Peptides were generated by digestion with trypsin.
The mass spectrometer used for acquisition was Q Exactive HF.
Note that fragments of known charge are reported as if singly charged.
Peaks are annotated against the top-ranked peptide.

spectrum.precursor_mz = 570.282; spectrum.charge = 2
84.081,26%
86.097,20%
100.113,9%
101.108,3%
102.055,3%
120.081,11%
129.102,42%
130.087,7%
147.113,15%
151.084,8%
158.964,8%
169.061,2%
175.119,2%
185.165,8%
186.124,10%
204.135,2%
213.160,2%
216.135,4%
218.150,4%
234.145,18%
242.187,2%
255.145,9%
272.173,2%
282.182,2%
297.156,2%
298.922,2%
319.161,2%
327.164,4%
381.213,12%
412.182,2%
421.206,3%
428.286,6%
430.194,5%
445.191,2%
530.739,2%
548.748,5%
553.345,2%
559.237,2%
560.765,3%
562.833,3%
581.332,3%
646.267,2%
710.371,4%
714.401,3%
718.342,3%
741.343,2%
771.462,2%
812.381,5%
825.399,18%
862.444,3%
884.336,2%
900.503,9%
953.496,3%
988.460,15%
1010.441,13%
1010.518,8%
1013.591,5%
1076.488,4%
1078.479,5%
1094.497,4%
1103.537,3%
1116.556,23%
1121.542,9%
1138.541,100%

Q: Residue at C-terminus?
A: Lysine, written K.

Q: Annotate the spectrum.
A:
84.081 → imm K-17
86.097 → imm L/I
101.108 → imm K
102.055 → a1
120.081 → imm F
129.102 → y1-18
130.087 → y1-17
147.113 → y1
169.061 → b2-18
216.135 → y2-18
234.145 → y2
297.156 → b3-18
381.213 → y3
412.182 → b4-18
430.194 → b4
445.191 → int. DESI
559.237 → b5
581.332 → y5
646.267 → b6
710.371 → y6
741.343 → b7-18
825.399 → y7
953.496 → y8
1010.518 → y9

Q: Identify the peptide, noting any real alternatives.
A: [Acetyl]-SGKDESIFSK
Probability correct: 0.99